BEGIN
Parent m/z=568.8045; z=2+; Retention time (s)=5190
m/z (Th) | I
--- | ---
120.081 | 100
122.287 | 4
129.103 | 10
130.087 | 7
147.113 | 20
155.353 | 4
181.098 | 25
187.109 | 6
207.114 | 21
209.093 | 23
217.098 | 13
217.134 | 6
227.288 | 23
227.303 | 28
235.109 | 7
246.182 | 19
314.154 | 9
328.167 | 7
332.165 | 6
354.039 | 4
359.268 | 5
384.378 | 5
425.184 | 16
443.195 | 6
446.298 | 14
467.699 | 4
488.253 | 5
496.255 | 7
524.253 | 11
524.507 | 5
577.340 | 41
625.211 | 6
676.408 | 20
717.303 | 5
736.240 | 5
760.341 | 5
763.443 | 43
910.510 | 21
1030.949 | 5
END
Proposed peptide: EPFSVMSIVK
Match probability: 99%
Modifications: none | Molecular formula: C52H85N11O15S | Theoretical neutral mass: 1135.5947 Da | Intensity explained: 70% | Bonds covered: 8 of 9 | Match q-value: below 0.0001 | From protein: ER membrane protein complex subunit 7 homolog (At4g32130, Q8VY97) | Position in protein: 141-150 | Protein's organism: Arabidopsis thaliana
Assigned peaks: {"immonium F": 120.081, "y1-H2O": 129.103, "y1-NH3": 130.087, "y1": 147.113, "int SV": 187.109, "int FS-CO": 207.114, "b2-H2O": 209.093, "int FS-H2O": 217.098, "int FS": 235.109, "y2": 246.182, "int MSI-H2O": 314.154, "int MSI": 332.165, "y3": 359.268, "b4-H2O": 443.195, "y4": 446.298, "y5": 577.340, "y6": 676.408, "b7-H2O": 760.341, "y7": 763.443, "y8": 910.510}

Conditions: Taxonomy: Arabidopsis thaliana. Conditions of this sample: strain: Col-0; material: seedlings, 7-day-old; extract: streptavidin pull-down of biotinylated proteins, on-bead trypsin digest. Proteolytic enzyme: trypsin. The instrument in this experiment was Orbitrap Exploris 480; ions were fragmented by HCD.